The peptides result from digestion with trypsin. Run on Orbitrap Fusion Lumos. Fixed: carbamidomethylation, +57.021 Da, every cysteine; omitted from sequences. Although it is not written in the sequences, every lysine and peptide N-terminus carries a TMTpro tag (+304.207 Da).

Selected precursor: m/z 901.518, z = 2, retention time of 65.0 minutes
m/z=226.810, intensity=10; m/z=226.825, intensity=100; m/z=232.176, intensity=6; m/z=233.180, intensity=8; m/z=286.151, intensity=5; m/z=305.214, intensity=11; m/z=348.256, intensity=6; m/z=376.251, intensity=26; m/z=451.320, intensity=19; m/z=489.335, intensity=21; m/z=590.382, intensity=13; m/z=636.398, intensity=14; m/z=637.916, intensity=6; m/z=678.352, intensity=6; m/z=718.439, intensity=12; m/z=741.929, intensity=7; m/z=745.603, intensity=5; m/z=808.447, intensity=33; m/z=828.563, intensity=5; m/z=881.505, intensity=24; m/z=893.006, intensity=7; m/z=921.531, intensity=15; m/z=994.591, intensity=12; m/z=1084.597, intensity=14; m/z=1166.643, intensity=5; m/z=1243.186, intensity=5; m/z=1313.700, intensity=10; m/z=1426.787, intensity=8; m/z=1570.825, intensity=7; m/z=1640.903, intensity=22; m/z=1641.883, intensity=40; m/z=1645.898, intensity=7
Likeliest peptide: AITQYIGDNAK, probability 0.99
Chemical formula: C68[13C]14H134N16[15N]4O24
Matched intensity: 51%
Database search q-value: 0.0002
Measured neutral mass: 1801.021 Da
Residues the ladder does not order: G7-D8, N9-A10
Peaks accounted for:
808.447: y_5
376.251: b_1
881.505: b_5
489.335: b_2
451.320: y_1
921.531: y_6
636.398: y_3
1084.597: y_7
590.382: b_3
994.591: b_6
718.439: b_4
305.214: tag ion
1313.700: y_9
1426.787: y_10
893.006: parent-NH3^2+
348.256: a_1
1166.643: b_8